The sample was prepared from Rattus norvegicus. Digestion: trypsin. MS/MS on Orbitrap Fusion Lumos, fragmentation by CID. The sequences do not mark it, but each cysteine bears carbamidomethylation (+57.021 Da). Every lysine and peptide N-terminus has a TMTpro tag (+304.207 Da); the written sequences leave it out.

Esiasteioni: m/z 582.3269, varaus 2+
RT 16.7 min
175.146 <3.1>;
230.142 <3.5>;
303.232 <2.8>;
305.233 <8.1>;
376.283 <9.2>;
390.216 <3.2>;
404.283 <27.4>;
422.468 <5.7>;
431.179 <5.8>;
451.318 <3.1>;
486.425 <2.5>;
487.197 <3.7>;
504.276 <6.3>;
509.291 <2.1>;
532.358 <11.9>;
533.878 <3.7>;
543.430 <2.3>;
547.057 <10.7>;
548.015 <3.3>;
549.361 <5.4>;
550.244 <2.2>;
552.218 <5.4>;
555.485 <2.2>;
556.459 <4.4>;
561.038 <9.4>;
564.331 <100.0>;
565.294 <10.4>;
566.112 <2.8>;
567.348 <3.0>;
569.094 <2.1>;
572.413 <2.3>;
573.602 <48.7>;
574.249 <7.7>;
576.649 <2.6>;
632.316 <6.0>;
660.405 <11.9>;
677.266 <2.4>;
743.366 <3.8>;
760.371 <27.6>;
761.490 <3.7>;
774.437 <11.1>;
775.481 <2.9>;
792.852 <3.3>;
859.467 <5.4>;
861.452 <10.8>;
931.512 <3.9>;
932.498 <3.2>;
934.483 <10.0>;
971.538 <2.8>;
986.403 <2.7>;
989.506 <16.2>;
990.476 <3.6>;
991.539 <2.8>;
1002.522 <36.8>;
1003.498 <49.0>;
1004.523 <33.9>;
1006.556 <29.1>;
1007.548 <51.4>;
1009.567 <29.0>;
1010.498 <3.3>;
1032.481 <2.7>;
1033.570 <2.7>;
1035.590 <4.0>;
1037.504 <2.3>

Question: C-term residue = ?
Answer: Arginine, written R.

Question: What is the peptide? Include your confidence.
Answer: VQQNSQR - 0.99

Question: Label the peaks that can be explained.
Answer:
a1 376.283
y3 390.216
b1 404.283
b2 532.358
y5 632.316
b3 660.405
y6-NH3 743.366
y6 760.371
b4 774.437
b5 861.452
b6-H2O 971.538
b6 989.506

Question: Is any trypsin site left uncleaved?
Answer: None.

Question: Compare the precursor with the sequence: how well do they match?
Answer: Taking 582.3262 as the calculated m/z, the error equals +1.1 ppm.

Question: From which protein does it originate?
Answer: Multimerin 2 (Mmrn2, A0A8I6GHU7), residues 392 to 398.